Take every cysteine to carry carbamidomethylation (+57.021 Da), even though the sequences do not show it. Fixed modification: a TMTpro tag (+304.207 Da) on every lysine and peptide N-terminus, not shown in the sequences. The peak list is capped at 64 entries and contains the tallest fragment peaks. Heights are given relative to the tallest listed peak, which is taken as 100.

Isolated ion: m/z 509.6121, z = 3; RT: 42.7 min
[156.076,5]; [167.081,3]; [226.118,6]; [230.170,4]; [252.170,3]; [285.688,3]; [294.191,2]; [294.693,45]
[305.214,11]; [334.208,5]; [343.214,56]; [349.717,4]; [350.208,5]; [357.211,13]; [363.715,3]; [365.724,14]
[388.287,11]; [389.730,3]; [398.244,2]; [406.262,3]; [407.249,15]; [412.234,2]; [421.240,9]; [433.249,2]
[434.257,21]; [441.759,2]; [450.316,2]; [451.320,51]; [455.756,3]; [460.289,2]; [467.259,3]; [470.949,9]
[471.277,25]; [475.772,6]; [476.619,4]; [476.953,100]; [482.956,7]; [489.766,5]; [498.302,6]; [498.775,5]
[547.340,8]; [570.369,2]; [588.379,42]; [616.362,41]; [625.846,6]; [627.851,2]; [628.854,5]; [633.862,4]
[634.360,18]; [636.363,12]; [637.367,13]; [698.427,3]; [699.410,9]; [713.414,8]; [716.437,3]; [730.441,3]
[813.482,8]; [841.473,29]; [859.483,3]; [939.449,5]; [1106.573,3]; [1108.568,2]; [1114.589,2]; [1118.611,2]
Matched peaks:
y1	451.320
y2	588.379
y2^2+	294.693
y3	716.437
y4	813.482
y4^2+	407.249
b1	434.257
b2	547.340
b5	939.449
y2-H2O	570.369
y3-H2O	698.427
y3-NH3	699.410
y3-NH3^2+	350.208
y5-H3PO4^2+	441.759
y6-H3PO4^2+	498.302
b3-H3PO4	616.362
b4-H3PO4	713.414
b5-H3PO4	841.473
b6-H3PO4^2+	489.766
a1	406.262
parent-H3PO4^3+	476.953
int PQ	226.118
cleaved tag	305.214
Top candidate: ELS[Phospho]PQHK (prob. 0.99)
Modifications: phosphorylation on S3; Molecular formula: C52[13C]14H110N13[15N]4O21P; Cleavages seen: 6 of 6; Species: Homo sapiens; Precursor neutral mass: 1525.814 Da; Order taken from the database: none

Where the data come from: This one is from Homo sapiens. enzyme=trypsin. Instrument and fragmentation method: Orbitrap Ascend, HCD.